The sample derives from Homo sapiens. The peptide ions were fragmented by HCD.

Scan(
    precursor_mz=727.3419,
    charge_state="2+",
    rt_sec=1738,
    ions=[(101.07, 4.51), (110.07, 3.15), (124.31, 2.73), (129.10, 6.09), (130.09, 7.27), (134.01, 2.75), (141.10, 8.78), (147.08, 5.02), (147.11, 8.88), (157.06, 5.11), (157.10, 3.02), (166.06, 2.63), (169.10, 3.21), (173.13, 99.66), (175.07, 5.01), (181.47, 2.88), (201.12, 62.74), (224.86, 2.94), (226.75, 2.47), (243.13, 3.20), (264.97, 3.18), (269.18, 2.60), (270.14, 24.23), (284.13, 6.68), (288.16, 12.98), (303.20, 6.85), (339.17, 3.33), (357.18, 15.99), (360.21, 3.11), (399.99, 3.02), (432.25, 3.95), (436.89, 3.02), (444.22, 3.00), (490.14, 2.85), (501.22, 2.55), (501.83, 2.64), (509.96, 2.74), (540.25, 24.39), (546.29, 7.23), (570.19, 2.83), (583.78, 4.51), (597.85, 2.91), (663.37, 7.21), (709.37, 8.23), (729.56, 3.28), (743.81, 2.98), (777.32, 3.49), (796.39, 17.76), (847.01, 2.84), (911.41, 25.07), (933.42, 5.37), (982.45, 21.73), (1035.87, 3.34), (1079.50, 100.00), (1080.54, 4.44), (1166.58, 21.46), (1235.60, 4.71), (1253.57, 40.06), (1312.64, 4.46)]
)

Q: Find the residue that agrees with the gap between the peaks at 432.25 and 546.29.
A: The residue mass of asparagine (N) is 114.04, which matches the gap of 114.04.

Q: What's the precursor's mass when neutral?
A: Mass (neutral) 1452.669 Da, computed as (m/z − 1.00728) × 2.

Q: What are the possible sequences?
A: SLSSPADSYNEGVK
Estimated probability: 99%

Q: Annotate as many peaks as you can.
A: 129.10 y(1)-18, 130.09 y(1)-17, 141.10 int. PA-28, 147.08 int. SS-28, 147.11 y(1), 157.06 int. SS-18, 157.10 int. GV, 169.10 int. PA, 173.13 a(2), 175.07 int. SS, 201.12 b(2), 270.14 b(3)-18, 284.13 int. PAD, 288.16 b(3), 303.20 y(3), 357.18 b(4)-18, 432.25 y(4), 540.25 y(10)^2, 546.29 y(5), 583.78 y(11)^2, 796.39 y(7), 911.41 y(8), 982.45 y(9), 1079.50 y(10), 1253.57 y(12)

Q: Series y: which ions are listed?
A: y1, y3, y4, y5, y7, y8, y9, y10, y11 and y12.

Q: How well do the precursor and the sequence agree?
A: The calculated value is m/z 727.3439, and the resulting error is -2.8 ppm.

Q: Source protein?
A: Focal adhesion kinase 1 (PTK2, Q05397), residues 890 to 903.

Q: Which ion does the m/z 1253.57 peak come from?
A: At m/z 1253.57: y(12), corresponding to the last 12 residues (SSPADSYNEGVK), charge 1+.